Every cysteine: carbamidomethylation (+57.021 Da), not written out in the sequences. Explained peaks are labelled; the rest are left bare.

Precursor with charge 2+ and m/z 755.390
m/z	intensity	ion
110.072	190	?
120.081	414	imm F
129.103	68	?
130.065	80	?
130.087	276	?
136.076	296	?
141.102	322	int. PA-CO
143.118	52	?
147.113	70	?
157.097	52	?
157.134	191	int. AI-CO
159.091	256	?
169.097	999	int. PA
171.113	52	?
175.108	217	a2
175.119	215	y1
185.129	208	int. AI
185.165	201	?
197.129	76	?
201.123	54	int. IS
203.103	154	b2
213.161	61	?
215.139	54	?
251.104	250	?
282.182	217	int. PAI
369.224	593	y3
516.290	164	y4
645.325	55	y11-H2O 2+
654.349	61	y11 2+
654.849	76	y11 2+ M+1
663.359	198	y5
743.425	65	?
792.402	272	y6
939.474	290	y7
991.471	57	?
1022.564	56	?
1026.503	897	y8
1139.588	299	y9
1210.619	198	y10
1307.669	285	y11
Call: TTPAISFEFFPPR, probability 0.99
Calculated monoisotopic mass: 1508.7664 Da; Share of listed intensity explained: 74%; Backbone bonds with an ion: 10 of 12; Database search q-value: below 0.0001; Protein: Methylenetetrahydrofolate reductase (Pden_2319, A1B4G6); Measured neutral mass: 1508.765 Da

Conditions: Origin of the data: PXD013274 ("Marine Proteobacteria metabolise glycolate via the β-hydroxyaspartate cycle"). Organism: Paracoccus denitrificans PD1222. Peptides were generated by digestion with trypsin. The mass spectrometer used for acquisition was Q Exactive.